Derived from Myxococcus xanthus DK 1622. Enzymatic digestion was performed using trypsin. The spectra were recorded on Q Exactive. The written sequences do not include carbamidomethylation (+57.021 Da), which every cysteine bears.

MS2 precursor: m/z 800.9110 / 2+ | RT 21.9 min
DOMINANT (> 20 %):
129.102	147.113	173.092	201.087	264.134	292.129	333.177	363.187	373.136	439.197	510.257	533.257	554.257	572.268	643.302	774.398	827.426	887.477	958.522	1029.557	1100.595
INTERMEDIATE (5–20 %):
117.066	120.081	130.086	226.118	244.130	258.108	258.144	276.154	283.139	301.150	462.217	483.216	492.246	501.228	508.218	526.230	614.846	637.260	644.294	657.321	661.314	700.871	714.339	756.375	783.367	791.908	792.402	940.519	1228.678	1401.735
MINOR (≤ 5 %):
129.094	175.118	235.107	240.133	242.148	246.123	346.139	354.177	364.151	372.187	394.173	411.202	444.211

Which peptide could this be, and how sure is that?
AEGDKAAAILQAEGEK
Chance of being right: 0.99
Could also be: n/a

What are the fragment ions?
147.11 [y1+], 276.15 [y2+], 333.18 [y3+], 462.22 [y4+], 533.26 [y5+], 661.31 [y6+], 774.40 [y7+], 887.48 [y8+], 958.52 [y9+], 1029.56 [y10+], 1100.60 [y11+], 1228.68 [y12+], 614.85 [y12++], 700.87 [y14++], 201.09 [b2+], 258.11 [b3+], 373.14 [b4+], 501.23 [b5+], 572.27 [b6+], 643.30 [b7+], 714.34 [b8+], 827.43 [b9+], 940.52 [b10+], 129.10 [y1-H2O+], 130.09 [y1-NH3+], 258.14 [y2-H2O+], 444.21 [y4-H2O+], 644.29 [y6-NH3+], 756.38 [y7-H2O+], 483.22 [b5-H2O+], 554.26 [b6-H2O+], 173.09 [a2+], 791.91 [parent-H2O++], 792.40 [parent-NH3++], 242.15 [LQ internal], 244.13 [DK internal], 301.15 [GDK internal], 372.19 [GDKA internal]

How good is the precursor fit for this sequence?
Using the theoretical m/z of 800.9125, one obtains an error of -1.9 ppm.

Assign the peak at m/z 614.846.
The peak at m/z 614.846 belongs to y12++, i.e. the last 12 residues (KAAAILQAEGEK), charge 2+.

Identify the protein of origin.
Protein QmcA (MXAN_3984, Q1D5A9), residues 204 to 219.